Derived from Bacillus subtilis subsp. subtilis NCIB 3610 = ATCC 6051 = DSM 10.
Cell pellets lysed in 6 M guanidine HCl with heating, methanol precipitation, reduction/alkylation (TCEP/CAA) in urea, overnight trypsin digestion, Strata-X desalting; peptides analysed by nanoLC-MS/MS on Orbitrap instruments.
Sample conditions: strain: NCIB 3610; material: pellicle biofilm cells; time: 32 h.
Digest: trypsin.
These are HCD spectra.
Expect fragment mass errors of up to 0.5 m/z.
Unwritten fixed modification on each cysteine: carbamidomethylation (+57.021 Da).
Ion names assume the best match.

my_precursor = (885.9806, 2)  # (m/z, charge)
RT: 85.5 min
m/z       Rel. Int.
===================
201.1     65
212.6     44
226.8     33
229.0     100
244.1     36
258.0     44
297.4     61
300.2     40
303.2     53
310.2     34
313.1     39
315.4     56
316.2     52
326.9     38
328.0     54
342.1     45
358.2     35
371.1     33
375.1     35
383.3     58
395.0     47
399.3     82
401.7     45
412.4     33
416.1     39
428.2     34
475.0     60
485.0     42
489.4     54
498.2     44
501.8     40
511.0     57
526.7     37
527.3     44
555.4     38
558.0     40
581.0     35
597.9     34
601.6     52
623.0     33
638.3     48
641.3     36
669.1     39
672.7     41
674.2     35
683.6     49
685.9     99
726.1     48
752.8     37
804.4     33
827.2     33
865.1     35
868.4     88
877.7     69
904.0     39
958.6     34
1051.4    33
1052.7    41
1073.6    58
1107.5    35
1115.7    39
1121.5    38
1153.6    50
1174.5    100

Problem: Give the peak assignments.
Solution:
375.1,y3
489.4,y5
958.6,y9
1073.6,y10
1174.5,y11
229.0,b2
328.0,b3
399.3,b4
498.2,b5
310.2,b3-H2O
201.1,a2
300.2,a3

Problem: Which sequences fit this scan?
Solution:
  VEVAVVTDLDIQGGIDK: 99%

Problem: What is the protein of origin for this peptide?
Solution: Sporulation-control protein spo0M (spo0M, P71088), residues 110 to 126.

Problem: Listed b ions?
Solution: b2, b3, b4 and b5.